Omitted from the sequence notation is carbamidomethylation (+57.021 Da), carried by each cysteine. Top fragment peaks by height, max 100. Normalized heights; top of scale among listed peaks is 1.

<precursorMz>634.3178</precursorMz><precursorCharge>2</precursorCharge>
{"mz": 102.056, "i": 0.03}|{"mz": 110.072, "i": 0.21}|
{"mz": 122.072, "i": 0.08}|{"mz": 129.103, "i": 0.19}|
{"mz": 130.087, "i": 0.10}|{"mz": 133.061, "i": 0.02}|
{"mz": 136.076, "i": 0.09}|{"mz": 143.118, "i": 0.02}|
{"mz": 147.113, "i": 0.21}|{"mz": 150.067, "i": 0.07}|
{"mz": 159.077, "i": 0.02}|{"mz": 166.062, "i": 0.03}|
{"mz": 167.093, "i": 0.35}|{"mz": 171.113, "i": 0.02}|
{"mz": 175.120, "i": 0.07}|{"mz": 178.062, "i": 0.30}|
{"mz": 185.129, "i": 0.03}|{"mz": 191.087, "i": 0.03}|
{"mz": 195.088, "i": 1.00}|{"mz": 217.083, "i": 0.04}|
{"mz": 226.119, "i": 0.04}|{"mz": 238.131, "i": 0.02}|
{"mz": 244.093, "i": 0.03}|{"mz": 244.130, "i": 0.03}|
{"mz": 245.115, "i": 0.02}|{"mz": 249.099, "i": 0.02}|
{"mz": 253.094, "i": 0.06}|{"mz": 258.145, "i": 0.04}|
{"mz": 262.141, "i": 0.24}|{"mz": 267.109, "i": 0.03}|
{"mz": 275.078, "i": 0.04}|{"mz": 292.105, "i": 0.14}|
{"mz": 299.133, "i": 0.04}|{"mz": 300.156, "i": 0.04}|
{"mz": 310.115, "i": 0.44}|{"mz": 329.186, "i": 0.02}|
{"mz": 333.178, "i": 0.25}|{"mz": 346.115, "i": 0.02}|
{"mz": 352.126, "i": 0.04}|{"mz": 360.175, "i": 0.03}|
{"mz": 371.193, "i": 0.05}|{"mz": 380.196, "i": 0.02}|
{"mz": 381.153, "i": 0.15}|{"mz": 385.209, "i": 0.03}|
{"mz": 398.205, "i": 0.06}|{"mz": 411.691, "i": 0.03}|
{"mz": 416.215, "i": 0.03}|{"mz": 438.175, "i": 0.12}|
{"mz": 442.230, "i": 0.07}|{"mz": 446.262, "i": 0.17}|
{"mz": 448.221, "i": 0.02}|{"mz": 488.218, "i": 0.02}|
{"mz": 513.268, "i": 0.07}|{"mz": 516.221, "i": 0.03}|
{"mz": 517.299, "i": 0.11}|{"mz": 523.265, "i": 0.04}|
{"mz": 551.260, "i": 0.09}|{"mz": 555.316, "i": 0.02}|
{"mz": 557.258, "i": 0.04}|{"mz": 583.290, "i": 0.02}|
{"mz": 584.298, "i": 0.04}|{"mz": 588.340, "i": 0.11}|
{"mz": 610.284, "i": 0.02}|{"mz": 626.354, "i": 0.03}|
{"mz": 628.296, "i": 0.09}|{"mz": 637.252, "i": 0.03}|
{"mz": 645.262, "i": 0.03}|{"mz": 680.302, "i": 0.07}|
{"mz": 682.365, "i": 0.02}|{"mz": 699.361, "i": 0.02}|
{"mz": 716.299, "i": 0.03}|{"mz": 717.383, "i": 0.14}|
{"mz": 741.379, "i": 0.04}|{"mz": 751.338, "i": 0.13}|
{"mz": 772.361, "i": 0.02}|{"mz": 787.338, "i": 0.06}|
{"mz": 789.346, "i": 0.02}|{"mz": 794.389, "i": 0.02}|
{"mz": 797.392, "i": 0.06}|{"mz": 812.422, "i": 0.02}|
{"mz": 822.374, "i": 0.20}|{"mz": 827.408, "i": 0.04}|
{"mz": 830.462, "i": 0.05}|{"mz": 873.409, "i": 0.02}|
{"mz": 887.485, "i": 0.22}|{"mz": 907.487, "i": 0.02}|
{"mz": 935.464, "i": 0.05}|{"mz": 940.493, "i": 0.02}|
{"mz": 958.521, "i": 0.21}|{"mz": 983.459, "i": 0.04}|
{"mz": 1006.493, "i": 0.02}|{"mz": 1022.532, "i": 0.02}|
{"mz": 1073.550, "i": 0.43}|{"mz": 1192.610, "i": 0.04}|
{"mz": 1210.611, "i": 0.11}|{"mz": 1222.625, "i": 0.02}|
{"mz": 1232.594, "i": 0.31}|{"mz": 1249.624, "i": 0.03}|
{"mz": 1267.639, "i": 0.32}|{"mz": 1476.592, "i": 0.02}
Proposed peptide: GHDAGIEAALADK
Certainty: very high, 99%
Close rivals: none in contention
Monoisotopic mass: 1266.6204 Da | Backbone bonds with an ion: 12 of 12 | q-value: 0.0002 | From protein: Xaa-Pro aminopeptidase (pepPI, A0ABY3Z1R9)
Interpreted peaks: {"y1": 147.113, "y2": 262.141, "y3": 333.178, "y4": 446.262, "y5": 517.299, "y6": 588.340, "y7": 717.383, "y8": 830.462, "y9": 887.485, "y10": 958.521, "y11": 1073.550, "y12": 1210.611, "b2": 195.088, "b3": 310.115, "b4": 381.153, "b5": 438.175, "b6": 551.260, "b7": 680.302, "b8": 751.338, "b9": 822.374, "b9++": 411.691, "b10": 935.464, "b11": 1006.493, "y1-H2O": 129.103, "y1-NH3": 130.087, "y2-H2O": 244.130, "y2-NH3": 245.115, "y12-H2O": 1192.610, "b3-H2O": 292.105, "a2": 167.093, "a6": 523.265, "precursor": 1267.639, "int. GI-CO": 143.118, "int. GI": 171.113, "int. AL": 185.129, "int. DAG": 244.093, "int. HD": 253.094, "int. GIE": 300.156, "int. AGIE": 371.193, "int. IEAA": 385.209, "immonium E": 102.056, "immonium H": 110.072}

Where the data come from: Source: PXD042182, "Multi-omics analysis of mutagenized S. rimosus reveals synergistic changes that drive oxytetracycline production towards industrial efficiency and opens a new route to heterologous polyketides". organism=Streptomyces rimosus subsp. rimosus. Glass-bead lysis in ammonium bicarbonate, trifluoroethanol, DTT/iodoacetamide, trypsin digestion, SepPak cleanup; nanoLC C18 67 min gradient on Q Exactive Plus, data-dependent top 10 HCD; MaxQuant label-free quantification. Sample conditions: material: cells. The peptides result from digestion with trypsin. These are deconvoluted peaks, so an ion of higher charge, the precursor included, can appear at its 1+ m/z.